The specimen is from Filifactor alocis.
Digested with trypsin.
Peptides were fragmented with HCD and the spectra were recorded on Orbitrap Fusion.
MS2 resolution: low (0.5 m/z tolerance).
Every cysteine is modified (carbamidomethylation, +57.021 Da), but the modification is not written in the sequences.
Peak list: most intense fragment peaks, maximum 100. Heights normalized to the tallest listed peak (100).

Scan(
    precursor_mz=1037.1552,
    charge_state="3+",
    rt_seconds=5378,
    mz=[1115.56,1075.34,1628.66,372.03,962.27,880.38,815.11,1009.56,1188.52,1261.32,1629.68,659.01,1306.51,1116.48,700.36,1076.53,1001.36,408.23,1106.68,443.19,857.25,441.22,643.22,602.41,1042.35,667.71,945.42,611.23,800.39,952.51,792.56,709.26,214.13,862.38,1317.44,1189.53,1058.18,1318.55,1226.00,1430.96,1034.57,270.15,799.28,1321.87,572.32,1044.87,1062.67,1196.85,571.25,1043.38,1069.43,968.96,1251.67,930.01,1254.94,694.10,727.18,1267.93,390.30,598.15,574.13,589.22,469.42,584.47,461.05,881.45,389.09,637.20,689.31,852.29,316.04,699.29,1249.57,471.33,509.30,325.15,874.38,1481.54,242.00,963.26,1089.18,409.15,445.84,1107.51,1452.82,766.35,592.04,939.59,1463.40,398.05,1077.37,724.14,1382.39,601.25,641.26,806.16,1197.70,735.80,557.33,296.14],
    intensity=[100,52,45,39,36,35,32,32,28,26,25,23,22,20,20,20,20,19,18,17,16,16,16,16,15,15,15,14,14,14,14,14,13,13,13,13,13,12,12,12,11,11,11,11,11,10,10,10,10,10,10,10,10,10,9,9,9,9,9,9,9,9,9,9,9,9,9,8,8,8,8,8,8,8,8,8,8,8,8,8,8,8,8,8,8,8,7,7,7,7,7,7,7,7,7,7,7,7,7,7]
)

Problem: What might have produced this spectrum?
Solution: QLM(ox)AEAGYPDGQGFPTIELLYNTNEGHK, 99%

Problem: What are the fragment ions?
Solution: b2 242.00, b3-NH3 372.03, b3 389.09, b5 589.22, y13(2+) 766.35, y7 799.28, y14(2+) 815.11, a8 852.29, b8 880.38, b8+i 881.45, b18-H2O(2+) 952.51, y8 962.27, y8+i 963.26, y18(2+) 1009.56, y9 1075.34, y9+i 1076.53, y20(2+) 1115.56, y10 1188.52, y10+i 1189.53, y21(2+) 1196.85, y22(2+) 1226.00, y23(2+) 1261.32, y11 or b13-NH3 1317.44, b14-H2O 1463.40, b14 1481.54, y14 1628.66, y14+i 1629.68

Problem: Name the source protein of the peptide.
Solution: ABC transporter, substrate-binding protein, family 5 (HMPREF0389_00804, D6GQ29), residues 374 to 401.

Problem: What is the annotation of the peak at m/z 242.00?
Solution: What appears at m/z 242.00 is b2, namely the first 2 residues (QL), charge 1+.

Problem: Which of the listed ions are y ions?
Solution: y7, y8, y9, y10, y13, y14, y18, y20, y21, y22 and y23.